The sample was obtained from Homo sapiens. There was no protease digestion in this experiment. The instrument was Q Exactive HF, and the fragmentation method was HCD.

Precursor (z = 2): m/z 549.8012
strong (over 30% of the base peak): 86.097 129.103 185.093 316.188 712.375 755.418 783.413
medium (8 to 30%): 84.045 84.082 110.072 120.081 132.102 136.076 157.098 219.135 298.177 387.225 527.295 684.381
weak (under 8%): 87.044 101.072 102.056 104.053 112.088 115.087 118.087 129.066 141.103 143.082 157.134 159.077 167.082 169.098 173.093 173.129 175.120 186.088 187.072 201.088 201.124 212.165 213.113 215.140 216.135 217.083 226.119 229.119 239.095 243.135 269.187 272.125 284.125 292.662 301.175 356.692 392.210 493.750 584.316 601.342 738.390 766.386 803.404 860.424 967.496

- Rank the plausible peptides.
  RELGAGQAPSL
Match confidence: very high, 99%

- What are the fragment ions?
  84.045,imm(E-H2O)
86.097,imm(L/I)
101.072,imm(Q)
102.056,imm(E)
112.088,imm(R-NH3)
129.066,int GA
132.102,y(1)
141.103,int AP-CO
157.098,int PS-CO
167.082,int PS-H2O
169.098,int AP
185.093,int PS
186.088,int GQ
201.124,y(2)-H2O
215.140,int EL-CO
219.135,y(2)
243.135,int EL
292.662,b(6) 2+
298.177,y(3)-H2O
316.188,y(3)
356.692,b(7) 2+
387.225,y(4)
392.210,b(8) 2+
527.295,b(5)
584.316,b(6)
684.381,a(7)
712.375,b(7)
755.418,a(8)
766.386,b(8)-NH3
783.413,b(8)
967.496,b(10)